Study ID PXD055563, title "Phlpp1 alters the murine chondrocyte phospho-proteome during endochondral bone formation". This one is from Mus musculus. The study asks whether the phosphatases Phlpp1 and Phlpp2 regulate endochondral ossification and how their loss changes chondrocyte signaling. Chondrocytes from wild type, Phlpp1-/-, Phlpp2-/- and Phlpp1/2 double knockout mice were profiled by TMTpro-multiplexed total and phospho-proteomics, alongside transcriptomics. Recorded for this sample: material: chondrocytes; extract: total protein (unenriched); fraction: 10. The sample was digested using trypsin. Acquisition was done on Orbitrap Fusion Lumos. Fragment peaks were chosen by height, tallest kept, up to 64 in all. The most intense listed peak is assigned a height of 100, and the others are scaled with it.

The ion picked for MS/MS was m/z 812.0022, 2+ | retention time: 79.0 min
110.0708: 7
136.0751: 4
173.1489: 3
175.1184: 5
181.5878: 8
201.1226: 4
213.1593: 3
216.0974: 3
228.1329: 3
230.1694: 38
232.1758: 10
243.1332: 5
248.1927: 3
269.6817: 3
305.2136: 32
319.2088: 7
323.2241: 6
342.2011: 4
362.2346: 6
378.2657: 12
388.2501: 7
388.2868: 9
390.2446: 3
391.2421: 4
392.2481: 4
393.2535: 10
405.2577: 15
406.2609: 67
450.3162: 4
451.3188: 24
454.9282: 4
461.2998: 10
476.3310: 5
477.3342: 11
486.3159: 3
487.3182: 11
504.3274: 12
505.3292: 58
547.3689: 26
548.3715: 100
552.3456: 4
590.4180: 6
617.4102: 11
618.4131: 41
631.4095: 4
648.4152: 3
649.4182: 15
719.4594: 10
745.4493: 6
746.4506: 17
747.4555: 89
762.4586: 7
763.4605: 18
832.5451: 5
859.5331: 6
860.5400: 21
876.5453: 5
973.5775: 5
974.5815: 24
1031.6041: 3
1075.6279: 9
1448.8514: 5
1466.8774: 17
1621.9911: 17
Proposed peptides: {"(+304.21)-TVIEINTPK(+304.21)": 0.99}
Calculated monoisotopic mass: 1621.9900 Da
Precursor mass error: -0.1 ppm
Intensity explained: 65%
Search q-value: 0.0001
Source protein: Collagen alpha-1(XI) chain (Col11a1, Q61245)
Taxon: Mus musculus
Order taken from the database: none
Explained peaks: 451.3188 y1, 548.3715 y2, 649.4182 y3, 763.4605 y4, 876.5453 y5, 406.2609 b1, 505.3292 b2, 618.4131 b3, 747.4555 b4, 860.5400 b5, 974.5815 b6, 1075.6279 b7, 631.4095 y3-H2O, 745.4493 y4-H2O, 487.3182 b2-H2O, 378.2657 a1, 477.3342 a2, 590.4180 a3, 719.4594 a4, 832.5451 a5, 213.1593 VI internal, 216.0974 NT internal, 228.1329 IN internal, 243.1332 IE internal, 342.2011 VIE internal, 305.2136 tag ion